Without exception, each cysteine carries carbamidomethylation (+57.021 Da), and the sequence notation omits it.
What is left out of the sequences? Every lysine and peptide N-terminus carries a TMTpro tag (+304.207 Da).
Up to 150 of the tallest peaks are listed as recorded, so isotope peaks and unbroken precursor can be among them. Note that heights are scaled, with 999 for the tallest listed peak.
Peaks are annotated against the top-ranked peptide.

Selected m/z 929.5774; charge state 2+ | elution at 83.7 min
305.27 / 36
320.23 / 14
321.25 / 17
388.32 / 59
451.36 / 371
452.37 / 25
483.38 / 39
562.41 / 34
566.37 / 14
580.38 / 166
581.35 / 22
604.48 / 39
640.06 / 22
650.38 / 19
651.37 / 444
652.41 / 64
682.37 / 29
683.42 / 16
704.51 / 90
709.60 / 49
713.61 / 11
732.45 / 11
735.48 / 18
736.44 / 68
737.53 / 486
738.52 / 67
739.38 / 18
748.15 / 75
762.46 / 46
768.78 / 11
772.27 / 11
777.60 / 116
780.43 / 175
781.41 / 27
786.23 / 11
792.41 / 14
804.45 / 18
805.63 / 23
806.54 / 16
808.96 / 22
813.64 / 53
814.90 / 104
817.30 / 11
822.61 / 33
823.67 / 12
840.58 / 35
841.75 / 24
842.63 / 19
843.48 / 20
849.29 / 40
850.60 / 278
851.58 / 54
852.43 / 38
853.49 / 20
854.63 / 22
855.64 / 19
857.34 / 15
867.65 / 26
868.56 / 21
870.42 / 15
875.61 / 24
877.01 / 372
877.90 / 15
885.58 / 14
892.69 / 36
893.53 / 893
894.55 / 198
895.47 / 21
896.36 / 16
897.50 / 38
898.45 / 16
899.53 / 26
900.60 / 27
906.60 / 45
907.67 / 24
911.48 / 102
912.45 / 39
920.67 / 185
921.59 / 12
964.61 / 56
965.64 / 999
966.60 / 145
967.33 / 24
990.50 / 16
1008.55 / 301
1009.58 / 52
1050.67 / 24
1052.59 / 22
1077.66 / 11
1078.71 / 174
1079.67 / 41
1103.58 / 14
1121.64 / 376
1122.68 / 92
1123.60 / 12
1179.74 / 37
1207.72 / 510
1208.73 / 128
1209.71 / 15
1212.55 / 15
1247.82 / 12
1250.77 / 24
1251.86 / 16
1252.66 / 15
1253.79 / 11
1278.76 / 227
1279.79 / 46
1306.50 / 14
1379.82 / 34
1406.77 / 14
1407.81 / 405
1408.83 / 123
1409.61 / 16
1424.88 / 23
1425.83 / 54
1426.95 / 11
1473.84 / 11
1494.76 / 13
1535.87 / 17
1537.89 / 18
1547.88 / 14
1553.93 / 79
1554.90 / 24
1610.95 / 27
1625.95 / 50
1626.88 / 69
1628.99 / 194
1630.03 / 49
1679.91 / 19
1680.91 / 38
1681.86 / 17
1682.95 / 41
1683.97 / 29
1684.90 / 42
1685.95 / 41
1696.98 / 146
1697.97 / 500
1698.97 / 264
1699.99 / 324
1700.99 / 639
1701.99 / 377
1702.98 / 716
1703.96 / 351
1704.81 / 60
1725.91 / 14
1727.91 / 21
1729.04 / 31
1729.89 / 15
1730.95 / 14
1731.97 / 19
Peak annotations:
- b3, 965.64
- y5, 893.53
- b5, 1207.72
- b1, 737.53
- y3, 651.37
- b7, 1407.81
- y7, 1121.64
- y1, 451.36
- y6, 1008.55
- b2, 850.60
- b6, 1278.76
- y5 13C, 894.55
- parent-H2O++, 920.67
- y4, 780.43
- b4, 1078.71
- y2, 580.38
- b3 13C, 966.60
- b5 13C, 1208.73
- b7 13C, 1408.83
- y7 13C, 1122.68
- b7++, 704.51
- b1 13C, 738.52
- y3 13C, 652.41
- b2 13C, 851.58
- y6 13C, 1009.58
- a1, 709.60
- b6 13C, 1279.79
- y4-H2O, 762.46
- b4 13C, 1079.67
- a5, 1179.74
- a7, 1379.82
- y2-H2O, 562.41
- a2, 822.61
- y4 13C, 781.41
- y1 13C, 452.37
- a4, 1050.67
- a6, 1250.77
- y5-H2O, 875.61
- y2 13C, 581.35
Assignment: KIDLEAEK 0.99
Theoretical neutral mass: 1857.1393 Da; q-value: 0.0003; Protein match: NHL repeat-containing protein 2 (NHLRC2, Q8NBF2); Residues: 303-310; Observed mass: 1857.140 Da

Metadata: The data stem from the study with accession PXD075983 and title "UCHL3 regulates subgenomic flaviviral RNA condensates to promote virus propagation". The sample was taken from Homo sapiens. Biotin-labelled proteins captured on streptavidin magnetic beads, eluted by boiling, digested, TMT labelled, peptides fractionated; LC-MS/MS on Q Exactive Orbitrap. Conditions of this sample: strain: HEK293; material: streptavidin pulldown of cell lysate; extract: biotinylated proteins (BASU proximity labelling, streptavidin enrichment); mixed conditions: ZIKV sfRNA-BoxB or control RNA motif, Zika virus or mock infection. Protein digestion was performed with trypsin. The peptide ions were fragmented by CID; the mass spectrometer was Q Exactive HF. Expect fragment mass errors of up to 0.5 m/z.